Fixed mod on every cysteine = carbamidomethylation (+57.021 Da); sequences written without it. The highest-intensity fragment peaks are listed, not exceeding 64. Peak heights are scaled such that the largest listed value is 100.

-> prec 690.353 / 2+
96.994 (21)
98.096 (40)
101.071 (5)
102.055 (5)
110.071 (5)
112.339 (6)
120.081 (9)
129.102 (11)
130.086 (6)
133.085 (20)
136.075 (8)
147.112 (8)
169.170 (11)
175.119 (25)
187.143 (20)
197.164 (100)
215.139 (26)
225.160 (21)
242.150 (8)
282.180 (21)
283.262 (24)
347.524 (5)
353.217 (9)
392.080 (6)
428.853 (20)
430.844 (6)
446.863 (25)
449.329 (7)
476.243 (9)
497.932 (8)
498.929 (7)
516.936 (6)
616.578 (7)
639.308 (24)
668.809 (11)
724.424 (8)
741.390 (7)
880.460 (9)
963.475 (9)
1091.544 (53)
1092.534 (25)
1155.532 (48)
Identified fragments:
* 175.119 = y1
* 476.243 = y4
* 639.308 = y5
* 880.460 = y7
* 1155.532 = y10
* 225.160 = b2
* 282.180 = b3
* 353.217 = b4
* 741.390 = b7
* 1091.544 = y10-CH4SO
* 98.096 = a1
* 197.164 = a2
* 242.150 = QL internal
* 101.071 = imm Q
* 136.075 = imm Y
Plausible peptides:
- (+26.02)-VVGAM(+15.99)QLYSVDR [0.85]
- other [0.15]
Calculated monoisotopic mass: 1378.6915 Da; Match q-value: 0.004; Measured neutral mass: 1378.691 Da

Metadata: This one is from Mus musculus. Sample details: medium: heavy lysine (13C6-lysine) diet. Proteolysis was carried out with trypsin. Acquired on Q Exactive with HCD.